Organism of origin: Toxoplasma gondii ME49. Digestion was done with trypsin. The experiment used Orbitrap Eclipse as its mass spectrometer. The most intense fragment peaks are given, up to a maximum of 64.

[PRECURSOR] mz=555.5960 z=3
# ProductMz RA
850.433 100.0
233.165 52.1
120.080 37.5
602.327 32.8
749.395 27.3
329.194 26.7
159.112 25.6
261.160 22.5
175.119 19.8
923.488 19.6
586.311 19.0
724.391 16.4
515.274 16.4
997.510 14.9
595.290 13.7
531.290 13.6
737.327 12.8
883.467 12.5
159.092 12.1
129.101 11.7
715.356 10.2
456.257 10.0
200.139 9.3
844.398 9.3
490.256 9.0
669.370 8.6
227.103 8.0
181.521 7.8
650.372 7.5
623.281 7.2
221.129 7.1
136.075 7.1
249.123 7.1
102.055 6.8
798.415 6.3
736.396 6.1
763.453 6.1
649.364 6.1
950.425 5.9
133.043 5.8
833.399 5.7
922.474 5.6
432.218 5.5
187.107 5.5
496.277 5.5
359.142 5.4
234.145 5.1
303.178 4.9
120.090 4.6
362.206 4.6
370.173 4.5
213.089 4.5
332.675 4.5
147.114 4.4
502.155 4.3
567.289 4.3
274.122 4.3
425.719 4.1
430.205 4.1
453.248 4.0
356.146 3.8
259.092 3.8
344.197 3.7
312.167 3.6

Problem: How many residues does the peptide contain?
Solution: 14 amino acid residues.

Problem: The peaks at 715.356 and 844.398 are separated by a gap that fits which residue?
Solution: Measured gap 129.042 versus residue mass 129.043: a match to glutamate (E).

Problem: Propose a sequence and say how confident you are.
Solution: GDKFFPEEEAWPGR
Estimated confidence: 0.99

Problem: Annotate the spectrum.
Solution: immonium E 102.055, immonium F 120.080, immonium W 159.092, y1 175.119, y3-NH3 312.167, y3 329.194, int(PEE) 356.146, b4-H2O 430.205, y4 515.274, y5 586.311, b5 595.290, y6 715.356, b13-NH3^2+ 737.327, y7 844.398, b8 950.425

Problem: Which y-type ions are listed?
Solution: y1, y3, y4, y5, y6 and y7.

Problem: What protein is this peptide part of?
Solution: Uncharacterized protein (TGME49_275990, S8GTN7), residues 584 to 597.